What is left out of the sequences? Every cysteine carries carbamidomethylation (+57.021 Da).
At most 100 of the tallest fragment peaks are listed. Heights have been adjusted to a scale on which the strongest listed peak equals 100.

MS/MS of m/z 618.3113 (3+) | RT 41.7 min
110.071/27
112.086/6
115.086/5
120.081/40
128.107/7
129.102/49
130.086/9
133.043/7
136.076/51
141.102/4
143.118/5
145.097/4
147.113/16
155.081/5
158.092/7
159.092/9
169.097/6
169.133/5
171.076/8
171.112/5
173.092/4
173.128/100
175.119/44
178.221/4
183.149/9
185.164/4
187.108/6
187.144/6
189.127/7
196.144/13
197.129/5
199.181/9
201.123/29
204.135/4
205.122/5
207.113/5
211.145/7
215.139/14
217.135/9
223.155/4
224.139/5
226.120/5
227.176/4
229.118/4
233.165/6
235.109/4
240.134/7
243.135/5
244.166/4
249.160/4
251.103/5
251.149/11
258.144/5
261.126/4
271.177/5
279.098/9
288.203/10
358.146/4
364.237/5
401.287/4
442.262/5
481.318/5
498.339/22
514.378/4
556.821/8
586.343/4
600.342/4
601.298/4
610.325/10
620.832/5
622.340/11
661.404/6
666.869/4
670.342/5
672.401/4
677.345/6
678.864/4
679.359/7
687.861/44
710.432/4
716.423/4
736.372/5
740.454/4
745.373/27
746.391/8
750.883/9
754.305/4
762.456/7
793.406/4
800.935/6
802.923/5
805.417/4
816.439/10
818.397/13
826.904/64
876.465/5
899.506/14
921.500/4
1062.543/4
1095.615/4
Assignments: 175.119 is y1+ +R | 288.203 is y2+ +L | 401.287 is y3+ +I | 498.339 is y4+ +P | 661.404 is y5+ +Y | 762.456 is y6+ +T | 899.506 is y7+ +H | 556.821 is y9++ +GR | 622.340 is y10++ +M | 687.861 is y11++ +M | 745.373 is y12++ +D | 826.904 is y13++ +Y | 201.123 is b2+ +SI | 158.092 is y1-NH3+ | 271.177 is y2-NH3+ | 481.318 is y4-NH3+ | 1095.615 is y9-NH3+ | 736.372 is y12-H2O++ | 818.397 is y13-NH3++ | 173.128 is a2+ | 183.149 is internal PI-CO | 199.181 is internal IL-CO | 211.145 is internal PI | 227.176 is internal IL | 251.103 is internal YD-CO | 261.126 is internal YP | 279.098 is internal YD | 110.071 is immonium H | 112.086 is immonium R-NH3 | 136.076 is immonium Y
Candidates:
1) SIYDMMGRHTYPILR, secure
Precursor error: -0.2 ppm | Matched intensity: 53% | Backbone bonds with an ion: 12 of 14 | Order not shown by the fragments: S1-I2, G7-R8

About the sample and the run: Experimental condition: run type: standard. These are HCD spectra. These are synthetic peptides, not a digest.